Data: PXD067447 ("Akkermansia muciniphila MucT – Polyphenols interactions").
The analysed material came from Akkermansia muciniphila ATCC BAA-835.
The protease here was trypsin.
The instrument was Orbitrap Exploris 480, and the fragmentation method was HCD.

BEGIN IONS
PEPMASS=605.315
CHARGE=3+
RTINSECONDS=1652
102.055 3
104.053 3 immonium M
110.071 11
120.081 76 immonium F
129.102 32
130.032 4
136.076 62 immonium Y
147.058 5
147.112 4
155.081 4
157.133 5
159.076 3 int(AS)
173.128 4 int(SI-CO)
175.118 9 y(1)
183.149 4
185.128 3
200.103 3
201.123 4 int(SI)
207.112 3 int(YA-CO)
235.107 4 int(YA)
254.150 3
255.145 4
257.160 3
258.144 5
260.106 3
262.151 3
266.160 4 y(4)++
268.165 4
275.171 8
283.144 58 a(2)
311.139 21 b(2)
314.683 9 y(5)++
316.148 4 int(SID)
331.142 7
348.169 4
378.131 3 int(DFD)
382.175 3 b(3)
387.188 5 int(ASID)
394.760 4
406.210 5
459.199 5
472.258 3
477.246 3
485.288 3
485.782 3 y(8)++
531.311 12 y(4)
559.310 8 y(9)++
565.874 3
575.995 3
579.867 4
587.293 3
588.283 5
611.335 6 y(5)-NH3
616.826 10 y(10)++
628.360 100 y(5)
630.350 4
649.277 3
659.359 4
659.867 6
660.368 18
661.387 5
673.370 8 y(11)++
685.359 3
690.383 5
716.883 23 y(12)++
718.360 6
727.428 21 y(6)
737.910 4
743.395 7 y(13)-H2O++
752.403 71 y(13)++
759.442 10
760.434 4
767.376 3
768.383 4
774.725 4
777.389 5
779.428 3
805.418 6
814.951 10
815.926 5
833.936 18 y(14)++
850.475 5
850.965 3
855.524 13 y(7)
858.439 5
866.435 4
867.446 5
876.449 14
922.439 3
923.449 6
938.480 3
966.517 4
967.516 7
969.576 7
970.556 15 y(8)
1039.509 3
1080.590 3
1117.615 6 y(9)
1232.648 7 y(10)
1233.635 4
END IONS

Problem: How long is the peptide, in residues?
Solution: Peptide length = 15 residues.

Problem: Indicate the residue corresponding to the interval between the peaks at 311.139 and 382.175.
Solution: The residue mass of alanine (A) is 71.037, which matches the gap of 71.036.

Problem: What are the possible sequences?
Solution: FYASIDFDKVPPKMR - 0.99

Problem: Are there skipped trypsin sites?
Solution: Uncut after K9 and K13; total 2.

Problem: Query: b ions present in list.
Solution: b2 and b3.

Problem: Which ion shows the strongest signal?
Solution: m/z 628.360 = y(5); the last 5 residues (PPKMR), charge 1+.